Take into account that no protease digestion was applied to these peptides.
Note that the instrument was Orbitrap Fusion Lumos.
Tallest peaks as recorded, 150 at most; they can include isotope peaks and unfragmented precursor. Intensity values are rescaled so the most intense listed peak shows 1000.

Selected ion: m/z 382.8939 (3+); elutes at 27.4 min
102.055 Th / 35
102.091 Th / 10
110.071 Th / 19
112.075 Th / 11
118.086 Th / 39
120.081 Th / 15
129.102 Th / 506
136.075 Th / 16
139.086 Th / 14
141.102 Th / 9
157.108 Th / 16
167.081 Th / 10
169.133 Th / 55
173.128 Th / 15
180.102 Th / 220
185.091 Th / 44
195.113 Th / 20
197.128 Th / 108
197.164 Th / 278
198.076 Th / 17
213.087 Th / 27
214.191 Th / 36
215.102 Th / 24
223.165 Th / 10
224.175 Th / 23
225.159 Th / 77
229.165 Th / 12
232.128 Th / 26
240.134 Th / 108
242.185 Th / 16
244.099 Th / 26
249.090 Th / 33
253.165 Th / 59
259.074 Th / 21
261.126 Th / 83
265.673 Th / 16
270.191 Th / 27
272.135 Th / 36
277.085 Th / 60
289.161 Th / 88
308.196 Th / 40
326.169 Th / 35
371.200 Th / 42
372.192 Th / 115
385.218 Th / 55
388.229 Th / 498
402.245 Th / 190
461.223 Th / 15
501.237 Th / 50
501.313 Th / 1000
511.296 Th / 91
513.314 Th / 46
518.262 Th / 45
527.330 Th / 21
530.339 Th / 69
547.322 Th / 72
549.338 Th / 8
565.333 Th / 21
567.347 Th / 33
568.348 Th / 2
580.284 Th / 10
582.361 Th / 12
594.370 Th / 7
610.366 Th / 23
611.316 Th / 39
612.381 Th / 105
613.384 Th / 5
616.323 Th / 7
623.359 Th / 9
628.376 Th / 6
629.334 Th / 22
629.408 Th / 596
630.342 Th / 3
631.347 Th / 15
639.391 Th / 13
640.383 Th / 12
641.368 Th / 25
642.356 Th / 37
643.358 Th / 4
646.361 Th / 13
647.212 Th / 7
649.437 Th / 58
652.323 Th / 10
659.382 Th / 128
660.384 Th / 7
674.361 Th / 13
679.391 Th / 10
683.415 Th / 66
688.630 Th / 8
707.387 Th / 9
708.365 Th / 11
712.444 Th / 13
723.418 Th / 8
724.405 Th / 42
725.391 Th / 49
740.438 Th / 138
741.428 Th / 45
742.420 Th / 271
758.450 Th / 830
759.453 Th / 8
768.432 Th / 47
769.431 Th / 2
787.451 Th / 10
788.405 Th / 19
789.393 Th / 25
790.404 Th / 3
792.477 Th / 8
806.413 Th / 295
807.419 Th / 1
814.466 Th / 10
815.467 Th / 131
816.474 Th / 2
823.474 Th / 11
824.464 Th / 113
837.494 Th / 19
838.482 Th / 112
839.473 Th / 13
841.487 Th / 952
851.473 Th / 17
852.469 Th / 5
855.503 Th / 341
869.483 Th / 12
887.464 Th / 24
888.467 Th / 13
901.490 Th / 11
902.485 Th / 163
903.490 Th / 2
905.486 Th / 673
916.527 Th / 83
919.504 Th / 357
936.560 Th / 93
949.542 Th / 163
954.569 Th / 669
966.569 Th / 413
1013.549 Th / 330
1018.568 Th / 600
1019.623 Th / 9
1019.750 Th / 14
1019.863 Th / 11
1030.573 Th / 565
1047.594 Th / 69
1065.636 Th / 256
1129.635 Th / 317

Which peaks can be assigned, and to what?
ion	m/z
y4+	501.313
y7-CH4SO+	841.487
y6+	758.450
y7+	905.486
y8-CH4SO+	954.569
y8+	1018.568
y5+	629.408
y3+	388.229
b6-NH3+	742.420
y6-H2O+	740.438
b3-NH3+	372.192
y5-NH3+	612.381
b2-NH3+	225.159
b4-NH3+	501.237
b4+	518.262
b6-H2O+	741.428
y3-NH3+	371.200
y1+	118.086
a2+	214.191
imm E	102.055
y2+	232.128
y2-NH3+	215.102
b2-H2O+	224.175
b5-NH3+	629.334
EKIR internal	527.330
b3++	195.113
b2+	242.185
b5+	646.361
b5-CH4SO+	582.361
y6+ iso1	759.453
y5-NH3+ iso1	613.384
b5-NH3+ iso1	630.342

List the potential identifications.
- KIM[+15.9949]EKIRNV 0.99

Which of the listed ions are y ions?
y1, y2, y3, y4, y5, y6, y7 and y8.